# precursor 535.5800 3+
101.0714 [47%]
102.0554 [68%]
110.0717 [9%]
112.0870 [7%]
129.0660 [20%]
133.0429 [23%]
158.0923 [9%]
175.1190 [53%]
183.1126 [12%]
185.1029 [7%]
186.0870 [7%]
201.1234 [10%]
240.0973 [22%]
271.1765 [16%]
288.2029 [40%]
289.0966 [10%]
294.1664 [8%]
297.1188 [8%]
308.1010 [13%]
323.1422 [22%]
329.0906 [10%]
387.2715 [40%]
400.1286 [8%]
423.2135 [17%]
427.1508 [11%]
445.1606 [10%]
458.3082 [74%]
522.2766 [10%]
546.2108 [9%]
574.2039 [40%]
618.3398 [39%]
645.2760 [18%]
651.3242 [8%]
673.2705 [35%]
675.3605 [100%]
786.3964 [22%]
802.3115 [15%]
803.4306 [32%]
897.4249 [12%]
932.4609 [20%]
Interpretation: C[Trioxidation]RHEVEQGC[Carbamidomethyl]AVLR
Confidence: 85%
Modifications: trioxidation on C1 and carbamidomethylation on C9 | Matched intensity: 80% | Backbone bonds with an ion: 11 of 12 | Protein match: Talin rod domain-containing protein 1 (TLNRD1, Q9H1K6) | Protein positions: 156-168 | Stretches of unproven order: C1-R2
Annotation: 175.1190 = y1 | 288.2029 = y2 | 387.2715 = y3 | 458.3082 = y4 | 618.3398 = y5 | 675.3605 = y6 | 932.4609 = y8 | 308.1010 = b2 | 445.1606 = b3 | 574.2039 = b4 | 673.2705 = b5 | 802.3115 = b6 | 158.0923 = y1-NH3 | 271.1765 = y2-NH3 | 786.3964 = y7-NH3 | 427.1508 = b3-H2O | 546.2108 = a4 | 645.2760 = a5 | 186.0870 = internal QG | 289.0966 = internal GC[Carbamidomethyl]A | 294.1664 = internal RH | 522.2766 = internal RHEV | 101.0714 = imm(Q) | 102.0554 = imm(E) | 110.0717 = imm(H) | 112.0870 = imm(R-NH3) | 133.0429 = imm(C(cam))

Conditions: The analysed material came from Homo sapiens. Proteolysis: trypsin. Acquisition details: instrument Orbitrap Fusion Lumos, fragmentation HCD.